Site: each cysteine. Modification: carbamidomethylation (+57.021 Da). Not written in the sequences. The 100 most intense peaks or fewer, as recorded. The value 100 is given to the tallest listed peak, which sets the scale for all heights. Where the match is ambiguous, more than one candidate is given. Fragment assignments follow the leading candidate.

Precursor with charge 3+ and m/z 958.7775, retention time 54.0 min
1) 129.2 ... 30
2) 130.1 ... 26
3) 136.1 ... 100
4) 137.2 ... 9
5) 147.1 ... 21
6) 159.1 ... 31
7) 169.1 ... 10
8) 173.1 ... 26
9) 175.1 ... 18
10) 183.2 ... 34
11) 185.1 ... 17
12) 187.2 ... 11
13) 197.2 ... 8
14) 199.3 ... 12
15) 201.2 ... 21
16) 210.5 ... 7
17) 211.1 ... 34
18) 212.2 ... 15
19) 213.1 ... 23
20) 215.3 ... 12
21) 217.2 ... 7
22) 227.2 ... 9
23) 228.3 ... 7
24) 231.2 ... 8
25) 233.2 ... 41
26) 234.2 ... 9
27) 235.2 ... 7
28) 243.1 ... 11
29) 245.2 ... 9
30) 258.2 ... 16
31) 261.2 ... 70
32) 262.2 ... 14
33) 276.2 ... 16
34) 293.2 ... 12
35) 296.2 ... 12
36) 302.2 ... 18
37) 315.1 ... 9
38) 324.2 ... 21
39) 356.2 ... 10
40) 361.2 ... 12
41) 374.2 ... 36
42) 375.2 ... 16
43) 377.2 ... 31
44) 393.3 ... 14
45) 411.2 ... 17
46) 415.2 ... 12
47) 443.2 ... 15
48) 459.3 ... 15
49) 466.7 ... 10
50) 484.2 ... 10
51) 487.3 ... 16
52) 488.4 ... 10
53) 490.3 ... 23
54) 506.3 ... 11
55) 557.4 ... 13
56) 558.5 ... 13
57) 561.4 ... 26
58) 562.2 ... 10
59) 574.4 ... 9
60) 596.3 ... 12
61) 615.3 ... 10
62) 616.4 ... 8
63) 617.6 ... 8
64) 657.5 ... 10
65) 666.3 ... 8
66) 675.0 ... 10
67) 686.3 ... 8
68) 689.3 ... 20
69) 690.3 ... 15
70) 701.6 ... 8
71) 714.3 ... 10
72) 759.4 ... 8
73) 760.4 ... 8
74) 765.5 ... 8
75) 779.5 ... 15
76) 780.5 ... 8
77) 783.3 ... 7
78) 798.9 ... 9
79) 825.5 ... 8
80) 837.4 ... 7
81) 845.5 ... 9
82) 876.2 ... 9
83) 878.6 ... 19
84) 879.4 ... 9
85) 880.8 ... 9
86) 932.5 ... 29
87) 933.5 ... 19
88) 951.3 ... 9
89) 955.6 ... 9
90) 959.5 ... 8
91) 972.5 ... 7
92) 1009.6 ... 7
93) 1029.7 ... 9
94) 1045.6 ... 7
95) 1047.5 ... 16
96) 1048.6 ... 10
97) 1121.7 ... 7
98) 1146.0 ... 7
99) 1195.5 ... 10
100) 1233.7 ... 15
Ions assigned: 147.1 (y1), 276.2 (y2), 377.2 (y3), 490.3 (y4), 561.4 (y5), 932.5 (y8), 1047.5 (y9), 1233.7 (y10), 675.0 (y11 2+), 878.6 (y14 2+), 972.5 (y16 2+), 261.2 (b2), 374.2 (b3), 487.3 (b4), 574.4 (b5), 129.2 (y1-H2O), 258.2 (y2-H2O), 243.1 (b2-H2O), 356.2 (b3-H2O), 233.2 (a2), 459.3 (a4), 136.1 (immonium Y), 159.1 (immonium W), 933.5 (y8 isotope), 1048.6 (y9 isotope)
Peptide candidates:
1. YPIISIEDGMYEDDWDGWKALTEK - 0.99
Modifications: none
Theoretical neutral mass: 2873.3106 Da
Mass error: +0.0 ppm
Explained intensity: 41%
Bonds covered: 15 of 23
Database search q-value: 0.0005
Residues whose order the peaks leave open: Y1-P2, I6-D8, G9-M10, Y11-D13, G17-K19

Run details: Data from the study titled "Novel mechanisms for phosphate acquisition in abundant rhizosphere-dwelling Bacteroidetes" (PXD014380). Sample: Flavobacterium sp. 316. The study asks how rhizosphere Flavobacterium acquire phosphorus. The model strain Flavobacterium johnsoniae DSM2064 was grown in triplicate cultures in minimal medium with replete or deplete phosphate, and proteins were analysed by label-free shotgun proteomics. The proteins were cleaved with trypsin. Acquisition was done on Orbitrap Fusion ETD. Fragment tolerance: 0.5 m/z.